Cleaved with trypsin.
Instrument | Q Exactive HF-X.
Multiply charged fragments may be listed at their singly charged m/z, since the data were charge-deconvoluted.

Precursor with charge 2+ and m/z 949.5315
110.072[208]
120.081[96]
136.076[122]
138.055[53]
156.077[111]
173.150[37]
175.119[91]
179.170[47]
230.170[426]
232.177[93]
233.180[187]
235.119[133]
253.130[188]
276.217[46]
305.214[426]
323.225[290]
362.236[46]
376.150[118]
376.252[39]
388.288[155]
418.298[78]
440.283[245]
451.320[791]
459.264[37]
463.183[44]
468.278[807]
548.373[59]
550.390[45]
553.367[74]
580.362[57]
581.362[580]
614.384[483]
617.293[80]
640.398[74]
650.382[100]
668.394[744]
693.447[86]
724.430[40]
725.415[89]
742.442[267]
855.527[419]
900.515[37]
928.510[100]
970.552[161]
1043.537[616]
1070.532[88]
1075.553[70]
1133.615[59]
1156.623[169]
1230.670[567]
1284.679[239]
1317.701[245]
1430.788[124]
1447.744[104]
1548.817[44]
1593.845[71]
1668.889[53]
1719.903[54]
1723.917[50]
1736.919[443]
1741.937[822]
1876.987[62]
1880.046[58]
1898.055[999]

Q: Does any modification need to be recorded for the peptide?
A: Yes. Present: a TMTpro tag on the N-terminus and a TMTpro tag on K10.

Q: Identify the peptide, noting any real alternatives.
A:
1) [+304.2071]-YLSPYDLQYK[+304.2071] [firm, 99%]

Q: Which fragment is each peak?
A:
136.076  imm. Y
305.214  whole tag
376.150  internal PYD
440.283  a1
451.320  y1
463.183  internal SPYD
468.278  b1
553.367  a2
581.362  b2
614.384  y2
617.293  internal PYDLQ
640.398  a3
650.382  b3-18
668.394  b3
724.430  y3-18
725.415  y3-17
742.442  y3
855.527  y4
900.515  a5
928.510  b5
970.552  y5
1043.537  b6
1133.615  y6
1156.623  b7
1230.670  y7
1284.679  b8
1317.701  y8
1430.788  y9
1447.744  b9
1898.055  precursor

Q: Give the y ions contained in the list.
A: y1, y2, y3, y4, y5, y6, y7, y8 and y9.